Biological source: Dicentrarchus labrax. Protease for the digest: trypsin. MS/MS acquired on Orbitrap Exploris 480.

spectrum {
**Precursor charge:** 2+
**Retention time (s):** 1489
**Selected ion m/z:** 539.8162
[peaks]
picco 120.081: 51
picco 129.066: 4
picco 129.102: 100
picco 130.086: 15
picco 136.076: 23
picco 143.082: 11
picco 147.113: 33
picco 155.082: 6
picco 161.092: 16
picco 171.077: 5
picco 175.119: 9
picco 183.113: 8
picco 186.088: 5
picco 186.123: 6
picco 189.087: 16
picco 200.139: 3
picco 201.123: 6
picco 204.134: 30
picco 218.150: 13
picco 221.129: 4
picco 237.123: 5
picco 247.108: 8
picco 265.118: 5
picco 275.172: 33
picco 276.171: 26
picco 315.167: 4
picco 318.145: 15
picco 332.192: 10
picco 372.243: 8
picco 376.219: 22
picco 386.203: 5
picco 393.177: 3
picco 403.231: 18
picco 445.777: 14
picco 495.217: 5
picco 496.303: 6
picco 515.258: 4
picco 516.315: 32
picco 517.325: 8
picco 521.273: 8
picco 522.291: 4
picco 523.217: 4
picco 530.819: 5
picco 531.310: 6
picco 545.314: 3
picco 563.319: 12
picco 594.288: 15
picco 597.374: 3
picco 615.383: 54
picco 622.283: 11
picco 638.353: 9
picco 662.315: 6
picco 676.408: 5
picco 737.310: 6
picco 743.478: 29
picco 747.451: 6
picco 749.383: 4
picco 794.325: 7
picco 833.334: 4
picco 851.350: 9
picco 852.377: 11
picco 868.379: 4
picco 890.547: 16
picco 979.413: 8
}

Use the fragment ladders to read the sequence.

A precursor at m/z 539.8162 with charge 2+ means a neutral mass of 1077.618 Da.

The y series is read from the C-terminus and starts from water plus a proton (19.018):
y1 147.113: +128.095 = K
y2 218.150: +71.037 = A
y3 332.192: +114.042 = N
y4 403.231: +71.039 = A
y5 516.315: +113.084 = L/I
y6 615.383: +99.068 = V
y7 743.478: +128.095 = K
y8 890.547: +147.069 = F
Delta (MH+ - last y): 188.08 = a gap consistent with G + M, or S + T

b series from the N-terminal end, starting value H+ (1.007):
b2 189.087: +188.080 = a gap consistent with G + M, or S + T
b? 563.319: +374.232 = unidentified residues
b? 676.408: +113.089 = L/I

From these steps alone: [gap 188.080]FKVLANAK. Leu and Ile weigh the same, so both are written L.

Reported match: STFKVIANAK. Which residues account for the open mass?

188.080 Da is ST, whose residues add up to 188.080.
Its calculated mass is 1077.618 Da, and the precursor gives 1077.618.

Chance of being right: 99%
Peak labels: immonium F 120.081, y(1)-H2O 129.102, y(1)-NH3 130.086, y(1) 147.113, a(2) 161.092, b(2)-H2O 171.077, internal AN 186.088, b(2) 189.087, y(2)-H2O 200.139, y(2)-NH3 201.123, y(2) 218.150, internal FK 276.171, y(3)-NH3 315.167, b(3)-H2O 318.145, y(3) 332.192, y(7)++ 372.243, y(4)-NH3 386.203, y(4) 403.231, y(8)++ 445.777, y(9)++ 496.303, y(5) 516.315, b(5)-H2O 545.314, b(5) 563.319, y(6) 615.383, b(6) 676.408, y(7) 743.478, y(8) 890.547